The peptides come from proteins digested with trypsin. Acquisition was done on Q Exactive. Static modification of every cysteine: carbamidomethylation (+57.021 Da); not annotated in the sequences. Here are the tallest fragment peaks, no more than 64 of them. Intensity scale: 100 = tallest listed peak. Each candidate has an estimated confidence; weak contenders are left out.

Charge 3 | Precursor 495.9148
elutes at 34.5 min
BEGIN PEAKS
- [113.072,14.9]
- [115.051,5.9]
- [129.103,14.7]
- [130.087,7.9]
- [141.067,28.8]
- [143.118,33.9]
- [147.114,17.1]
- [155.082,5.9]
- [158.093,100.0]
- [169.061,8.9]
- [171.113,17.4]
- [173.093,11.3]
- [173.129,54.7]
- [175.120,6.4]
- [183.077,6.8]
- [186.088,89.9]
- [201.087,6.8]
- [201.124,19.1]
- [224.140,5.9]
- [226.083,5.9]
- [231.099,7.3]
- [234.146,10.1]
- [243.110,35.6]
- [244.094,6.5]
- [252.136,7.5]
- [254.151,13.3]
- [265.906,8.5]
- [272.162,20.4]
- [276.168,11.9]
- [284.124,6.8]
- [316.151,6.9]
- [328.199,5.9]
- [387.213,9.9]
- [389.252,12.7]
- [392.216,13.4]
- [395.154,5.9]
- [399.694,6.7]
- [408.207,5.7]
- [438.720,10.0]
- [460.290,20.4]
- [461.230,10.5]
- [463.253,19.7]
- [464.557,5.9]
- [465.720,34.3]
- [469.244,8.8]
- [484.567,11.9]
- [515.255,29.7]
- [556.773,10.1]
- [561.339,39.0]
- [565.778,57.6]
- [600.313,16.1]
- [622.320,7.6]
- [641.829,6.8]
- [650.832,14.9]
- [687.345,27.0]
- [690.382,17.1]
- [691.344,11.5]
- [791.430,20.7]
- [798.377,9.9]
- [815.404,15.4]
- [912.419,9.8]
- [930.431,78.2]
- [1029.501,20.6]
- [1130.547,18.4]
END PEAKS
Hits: {"NAGITVDQSHAGTSK": "firm"}
Molecular formula: C60H100N20O24 | Theoretical neutral mass: 1484.7219 Da | Precursor mass error: +0.4 ppm | Cleavages seen: 12 of 14 | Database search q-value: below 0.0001 | Precursor neutral mass: 1484.723 Da | Stretches of unproven order: N1-A2, G12-T13
Fragment matches:
y1-H2O 129.10
y1-NH3 130.09
int. GI-CO 143.12
y1 147.11
a2 158.09
b2-NH3 169.06
int. GI 171.11
int. TV-CO 173.13
b2 186.09
int. TV 201.12
b3-NH3 226.08
y2 234.15
b3 243.11
int. DQ 244.09
int. GIT-H2O 254.15
int. GIT 272.16
int. TVD 316.15
y4 392.22
y8-NH3 2+ 399.69
y8 2+ 408.21
y5 463.25
y9 2+ 465.72
y10 2+ 515.26
y11-H2O 2+ 556.77
y11 2+ 565.78
y6 600.31
y12 2+ 622.32
y13-H2O 2+ 641.83
y13 2+ 650.83
y7 687.35
y8-NH3 798.38
y8 815.40
y9-H2O 912.42
y9 930.43
y10 1029.50
y11 1130.55